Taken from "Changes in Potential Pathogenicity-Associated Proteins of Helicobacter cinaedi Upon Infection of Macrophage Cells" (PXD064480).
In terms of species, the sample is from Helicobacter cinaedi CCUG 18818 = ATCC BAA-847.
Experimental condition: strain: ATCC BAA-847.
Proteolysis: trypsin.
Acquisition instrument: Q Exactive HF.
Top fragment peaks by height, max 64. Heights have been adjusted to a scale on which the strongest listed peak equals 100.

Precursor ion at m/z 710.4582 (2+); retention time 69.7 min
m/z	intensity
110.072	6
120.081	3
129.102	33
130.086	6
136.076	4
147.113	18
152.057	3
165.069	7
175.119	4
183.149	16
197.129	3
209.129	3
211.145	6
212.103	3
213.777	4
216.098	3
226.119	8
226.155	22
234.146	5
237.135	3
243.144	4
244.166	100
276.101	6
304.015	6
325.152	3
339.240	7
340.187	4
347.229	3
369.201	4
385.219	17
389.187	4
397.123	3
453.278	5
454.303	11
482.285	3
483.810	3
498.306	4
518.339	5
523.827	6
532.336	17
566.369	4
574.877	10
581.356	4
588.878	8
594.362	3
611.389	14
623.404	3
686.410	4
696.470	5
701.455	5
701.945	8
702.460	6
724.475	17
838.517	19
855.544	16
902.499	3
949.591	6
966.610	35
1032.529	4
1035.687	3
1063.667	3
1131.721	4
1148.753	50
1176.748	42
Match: RLDLLINKPIPK
Confidence: very strong
Chemical formula: C66H118N18O16 | Error: +3.2 ppm | Backbone bonds with an ion: 9 of 11 | Protein's organism: Helicobacter cinaedi | Observed mass: 1418.902 Da
Fragment ions: y1-H2O+ 129.10, y1-NH3+ 130.09, y1+ 147.11, int PI-CO 183.15, int PI 211.15, y2-H2O+ 226.16, int NK 243.14, y2+ 244.17, y3-H2O+ 339.24, b3+ 385.22, y4+ 454.30, b8++ 483.81, b4+ 498.31, b9-NH3++ 523.83, b9++ 532.34, b10++ 588.88, b5-NH3+ 594.36, b5+ 611.39, y11-H2O++ 623.40, p-H2O++ 701.46, p-NH3++ 701.95, b6+ 724.48, b7+ 838.52, b8-NH3+ 949.59, b8+ 966.61, y9+ 1035.69, b9+ 1063.67, a10+ 1148.75, b10+ 1176.75